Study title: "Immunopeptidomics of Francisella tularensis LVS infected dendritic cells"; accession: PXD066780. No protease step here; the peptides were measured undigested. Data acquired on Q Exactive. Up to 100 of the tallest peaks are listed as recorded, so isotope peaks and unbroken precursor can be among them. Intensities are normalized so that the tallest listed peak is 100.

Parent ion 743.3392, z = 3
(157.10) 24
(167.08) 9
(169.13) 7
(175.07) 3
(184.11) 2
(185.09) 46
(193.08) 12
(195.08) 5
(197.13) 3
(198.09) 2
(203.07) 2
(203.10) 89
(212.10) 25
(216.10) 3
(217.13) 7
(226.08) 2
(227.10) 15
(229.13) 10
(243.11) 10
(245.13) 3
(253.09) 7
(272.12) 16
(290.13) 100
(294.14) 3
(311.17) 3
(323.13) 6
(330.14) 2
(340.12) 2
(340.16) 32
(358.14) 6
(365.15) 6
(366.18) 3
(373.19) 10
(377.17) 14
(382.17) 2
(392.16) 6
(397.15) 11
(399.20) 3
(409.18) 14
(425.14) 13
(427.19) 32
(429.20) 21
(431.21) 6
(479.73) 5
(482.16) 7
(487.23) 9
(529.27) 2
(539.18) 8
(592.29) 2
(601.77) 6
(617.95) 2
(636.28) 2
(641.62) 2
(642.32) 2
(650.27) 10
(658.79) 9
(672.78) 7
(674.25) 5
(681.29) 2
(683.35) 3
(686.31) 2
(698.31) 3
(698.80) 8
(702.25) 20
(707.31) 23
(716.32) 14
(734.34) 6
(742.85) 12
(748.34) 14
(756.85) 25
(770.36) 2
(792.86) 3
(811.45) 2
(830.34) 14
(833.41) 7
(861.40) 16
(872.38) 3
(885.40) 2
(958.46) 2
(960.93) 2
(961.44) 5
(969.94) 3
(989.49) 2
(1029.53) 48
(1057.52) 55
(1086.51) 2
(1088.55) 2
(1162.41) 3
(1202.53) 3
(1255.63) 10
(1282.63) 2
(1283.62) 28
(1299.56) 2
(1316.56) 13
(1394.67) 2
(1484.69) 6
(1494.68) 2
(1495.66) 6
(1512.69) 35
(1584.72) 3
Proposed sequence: DDGHGGYKPFQNPVPNQSPSS 99%
Calculated mass: 2226.9930 Da
Matched intensity: 46%
Backbone bonds with an ion: 12 of 20
Protein match: Interleukin-4 receptor subunit alpha (Il4r, P16382)
Species: Mus musculus
Neutral mass: 2226.996 Da
Fragment assignments: 175.07 (y2-H2O), 193.08 (y2), 203.07 (a2), 272.12 (y3-H2O), 290.13 (y3), 311.17 (int NPV), 330.14 (int NQS), 340.16 (int QNP), 373.19 (int PFQ), 377.17 (y4), 397.15 (a4), 425.14 (b4), 427.19 (int PNQS), 482.16 (b5), 487.23 (int PFQN), 539.18 (b6), 601.77 (b11²⁺), 650.27 (b12-NH3²⁺), 658.79 (b12²⁺), 674.25 (a7), 683.35 (int PFQNPV), 698.31 (y7-H2O), 698.80 (b13-NH3²⁺), 702.25 (b7), 707.31 (b13²⁺), 716.32 (y7), 748.34 (b14-NH3²⁺), 756.85 (b14²⁺), 830.34 (b8), 960.93 (b18-H2O²⁺), 961.44 (b18-NH3²⁺), 969.94 (b18²⁺), 1202.53 (b11), 1316.56 (b12), 1484.69 (a14), 1494.68 (b14-H2O), 1495.66 (b14-NH3), 1512.69 (b14)